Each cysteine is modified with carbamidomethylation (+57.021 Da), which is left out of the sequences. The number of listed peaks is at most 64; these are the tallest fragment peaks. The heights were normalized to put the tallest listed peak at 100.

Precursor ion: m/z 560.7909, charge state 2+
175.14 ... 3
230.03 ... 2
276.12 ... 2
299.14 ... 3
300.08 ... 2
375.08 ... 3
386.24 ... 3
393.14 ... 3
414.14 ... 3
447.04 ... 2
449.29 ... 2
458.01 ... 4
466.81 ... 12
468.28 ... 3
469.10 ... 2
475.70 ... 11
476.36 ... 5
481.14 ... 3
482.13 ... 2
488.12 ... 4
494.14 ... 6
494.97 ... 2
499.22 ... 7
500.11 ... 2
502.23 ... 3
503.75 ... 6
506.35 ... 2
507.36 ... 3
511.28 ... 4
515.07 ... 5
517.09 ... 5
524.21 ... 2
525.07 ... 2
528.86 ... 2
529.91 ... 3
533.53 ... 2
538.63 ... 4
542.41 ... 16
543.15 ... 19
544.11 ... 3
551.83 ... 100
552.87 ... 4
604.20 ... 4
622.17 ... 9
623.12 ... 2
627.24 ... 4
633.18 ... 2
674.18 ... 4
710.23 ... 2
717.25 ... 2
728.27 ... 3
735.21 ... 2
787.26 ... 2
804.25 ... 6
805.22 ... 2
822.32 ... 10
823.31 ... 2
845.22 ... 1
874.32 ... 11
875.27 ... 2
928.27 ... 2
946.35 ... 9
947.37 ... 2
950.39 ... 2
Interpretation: VAQSLQTW(diox)R
Estimated confidence: strong
Could also be: none in contention
Mods: dioxidation on W8
Elemental formula: C48H77N15O16
Precursor error: -0.0 ppm
Intensity explained: 61%
Backbone bonds with an ion: 8 of 8
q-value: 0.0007
Protein's organism: Escherichia coli
Measured neutral mass: 1119.567 Da
Order not fixed by the main ion series: none
Assignments: y1 at 175.14; b3 at 299.14; y2-H2O at 375.08; b4 at 386.24; y2 at 393.14; y7-H2O++ at 466.81; y7++ at 475.70; b5-H2O at 481.14; y3 at 494.14; y3 iso1 at 494.97; b5 at 499.22; b5 iso1 at 500.11; y8++ at 511.28; precursor-H2O++ at 551.83; y4-H2O at 604.20; y4 at 622.17; y4 iso1 at 623.12; b6 at 627.24; y5-H2O at 717.25; b7 at 728.27; y5 at 735.21; y6-H2O at 804.25; y6 at 822.32; y6 iso1 at 823.31; b8 at 946.35; b8 iso1 at 947.37

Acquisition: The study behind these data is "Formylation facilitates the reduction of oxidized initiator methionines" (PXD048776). In terms of species, the sample is from Escherichia coli. The sample: method: C18 nanoLC, Orbitrap Fusion Lumos, positive mode, DDA CID. Peptides were generated by digestion with trypsin. The technique used to fragment the peptides was CID. MS2 resolution: low (0.5 m/z tolerance).